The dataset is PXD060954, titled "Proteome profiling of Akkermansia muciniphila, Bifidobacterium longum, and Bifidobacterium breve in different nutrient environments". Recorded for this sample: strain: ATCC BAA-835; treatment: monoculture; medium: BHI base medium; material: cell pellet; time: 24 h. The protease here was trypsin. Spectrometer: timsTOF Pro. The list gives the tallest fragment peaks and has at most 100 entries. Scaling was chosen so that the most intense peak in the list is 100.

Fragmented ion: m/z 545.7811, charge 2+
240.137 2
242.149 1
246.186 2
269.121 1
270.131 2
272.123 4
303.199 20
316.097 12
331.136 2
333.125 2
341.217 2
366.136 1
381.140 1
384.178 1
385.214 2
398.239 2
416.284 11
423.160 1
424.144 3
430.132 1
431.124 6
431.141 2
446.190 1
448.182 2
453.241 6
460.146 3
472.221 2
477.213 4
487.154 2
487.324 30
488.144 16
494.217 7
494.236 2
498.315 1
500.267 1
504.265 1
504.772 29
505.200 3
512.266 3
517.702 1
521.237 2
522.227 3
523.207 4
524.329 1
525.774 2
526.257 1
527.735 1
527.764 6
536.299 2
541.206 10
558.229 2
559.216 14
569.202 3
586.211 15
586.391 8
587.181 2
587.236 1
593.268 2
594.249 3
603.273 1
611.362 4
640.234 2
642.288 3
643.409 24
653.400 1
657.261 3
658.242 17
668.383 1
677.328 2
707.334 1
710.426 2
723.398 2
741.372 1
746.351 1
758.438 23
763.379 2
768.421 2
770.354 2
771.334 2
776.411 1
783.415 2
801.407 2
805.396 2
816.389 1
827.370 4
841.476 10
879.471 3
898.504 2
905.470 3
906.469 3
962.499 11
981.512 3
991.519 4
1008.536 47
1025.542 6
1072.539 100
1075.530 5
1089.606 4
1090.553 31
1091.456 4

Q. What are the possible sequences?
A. QGM[+15.9949]DGVAIGVK
Match confidence: 0.99
Next best: n/a

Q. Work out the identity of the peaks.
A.
246.186,y2
303.199,y3
416.284,y4
487.324,y5
586.391,y6
643.409,y7
758.438,y8
905.470,y9
453.241,y9++
962.499,y10
333.125,b3
841.476,y9-CH4SO
269.121,b3-CH4SO
316.097,b3-NH3
430.132,b4-H2O
431.124,b4-NH3
487.154,b5-H2O
488.144,b5-NH3
657.261,b7-H2O
658.242,b7-NH3
770.354,b8-H2O
771.334,b8-NH3
827.370,b9-H2O
1090.553,prec
242.149,int. AIG
272.123,int. DGV
341.217,int. GVAI
906.469,y9 M+1

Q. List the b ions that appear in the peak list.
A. b3.

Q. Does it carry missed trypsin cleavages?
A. None present.

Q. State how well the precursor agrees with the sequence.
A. A theoretical m/z of 545.7817 puts the error at -1.1 ppm.